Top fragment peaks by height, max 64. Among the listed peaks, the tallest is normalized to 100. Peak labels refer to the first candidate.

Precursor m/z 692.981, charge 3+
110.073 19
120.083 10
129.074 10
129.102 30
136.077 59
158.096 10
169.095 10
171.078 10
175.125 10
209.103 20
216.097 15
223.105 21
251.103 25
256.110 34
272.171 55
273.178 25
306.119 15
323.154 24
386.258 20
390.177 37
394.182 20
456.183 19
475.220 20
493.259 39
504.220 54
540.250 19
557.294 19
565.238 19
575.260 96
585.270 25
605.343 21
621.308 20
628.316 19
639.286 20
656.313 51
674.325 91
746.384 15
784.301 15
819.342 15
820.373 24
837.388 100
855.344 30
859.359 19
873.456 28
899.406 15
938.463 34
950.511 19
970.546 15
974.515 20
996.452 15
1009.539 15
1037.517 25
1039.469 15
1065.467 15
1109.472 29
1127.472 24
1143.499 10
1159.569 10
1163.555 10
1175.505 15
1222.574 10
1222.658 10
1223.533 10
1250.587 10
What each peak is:
y3 +HAY: 390.177
y4 +N: 504.220
y5 +A: 575.260
y6 +V: 674.325
y7 +Y: 837.388
y9 +SL: 1037.517
y11 +GQ: 1222.574
b2 +YS: 251.103
b9: 784.301
b10 +A: 855.344
b13 +GQS: 1127.472
y7-NH3: 820.373
b13-H2O: 1109.472
b14-NH3: 1223.533
a2: 223.105
int HA: 209.103
int QS: 216.097
int ANHA: 394.182
imm(H): 110.073
imm(Y): 136.077
Hits:
1. YSSSGTGGSAGQSLYVANHAY | high
Mods: none | Share of listed intensity explained: 46% | Backbone bonds with an ion: 10 of 20 | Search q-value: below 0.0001 | Order not fixed by the main ion series: Y1-S2, S3-S9, G11-Q12, H19-Y21

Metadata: Sampled organism(s): Cyprinus carpio. Mucus solubilized in urea/thiourea/CHAPS lysis buffer, sonicated; 1D SDS-PAGE, silver staining, in-gel trypsin digestion; nano-LC on a 25 cm PepMap C18 column, TripleTOF 5600+ with IDA library runs and SWATH quantification. Sample conditions: material: skin mucus; treatment: Ichthyophthirius multifiliis exposure by cohabitation; time: 9 days post-exposure; group: exposed 9 days. The digesting enzyme was trypsin. Measurements were performed with TripleTOF 5600 as the instrument.